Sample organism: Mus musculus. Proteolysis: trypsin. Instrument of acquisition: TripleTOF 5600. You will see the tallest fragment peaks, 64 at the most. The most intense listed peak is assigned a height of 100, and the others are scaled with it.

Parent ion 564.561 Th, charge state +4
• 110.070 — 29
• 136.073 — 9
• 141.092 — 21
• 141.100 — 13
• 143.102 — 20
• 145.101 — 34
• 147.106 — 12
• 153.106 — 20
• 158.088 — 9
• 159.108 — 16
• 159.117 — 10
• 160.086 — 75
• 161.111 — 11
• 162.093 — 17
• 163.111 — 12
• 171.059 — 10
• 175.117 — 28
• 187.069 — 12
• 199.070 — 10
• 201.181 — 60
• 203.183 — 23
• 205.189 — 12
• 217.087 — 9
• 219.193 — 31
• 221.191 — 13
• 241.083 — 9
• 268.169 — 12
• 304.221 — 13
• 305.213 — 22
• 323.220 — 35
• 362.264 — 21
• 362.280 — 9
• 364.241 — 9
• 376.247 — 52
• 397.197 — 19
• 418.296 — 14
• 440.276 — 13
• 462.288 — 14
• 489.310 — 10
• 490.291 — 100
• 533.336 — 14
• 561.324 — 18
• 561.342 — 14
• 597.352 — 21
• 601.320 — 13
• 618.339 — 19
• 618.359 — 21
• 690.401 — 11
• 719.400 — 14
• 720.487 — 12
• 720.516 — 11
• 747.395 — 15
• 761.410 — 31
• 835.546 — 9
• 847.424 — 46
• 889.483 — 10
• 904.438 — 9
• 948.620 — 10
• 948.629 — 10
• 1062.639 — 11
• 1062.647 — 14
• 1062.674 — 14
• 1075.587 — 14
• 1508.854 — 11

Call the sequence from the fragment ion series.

The uncharged mass of the precursor at m/z 564.561 (4+) is 2254.215 Da.

y ladder as read from the C-terminus, with water plus a proton (19.018) as the base:
y1 175.117: +156.099 = R
y3 720.516: +545.399 = a gap consistent with K(+304.21) + L/I
y4 835.546: +115.030 = D
y5 948.620: +113.074 = L/I
y6 1062.647: +114.027 = N
Subtract the last y ion from the whole peptide (MH+): 1192.58 = an unread stretch

We read the b series from the N-terminus, starting from a proton (1.007):
b1 376.247: +375.240 = A with the terminal +304.21
b2 490.291: +114.044 = N
b3 561.324: +71.033 = A
b4 618.359: +57.035 = G
b5 747.395: +129.036 = E

Across the two ladders, b 747.395 to the complement of y 1062.647: 446.19 = an unread stretch

These steps get as far as (+304.21)-ANAGE<gap 446.19>NLD<gap 545.399>R, leaving the gaps open. L = Leu or Ile.

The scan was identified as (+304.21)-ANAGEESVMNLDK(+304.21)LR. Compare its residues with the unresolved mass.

- ESVM: calculated 446.184, observed 446.19
- K(+304.21)L: calculated 545.384, observed 545.399
The whole peptide comes to 2254.220 Da, against 2254.215 measured.

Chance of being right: 99%
What each peak is: 175.117: y1, 720.516: y3, 835.546: y4, 948.620: y5, 1062.647: y6, 597.352: y7^2, 690.401: y9^2, 1508.854: y10, 376.247: b1, 490.291: b2, 561.324: b3, 618.359: b4, 747.395: b5, 601.320: b4-NH3, 533.336: a3, 719.400: a5, 305.213: whole tag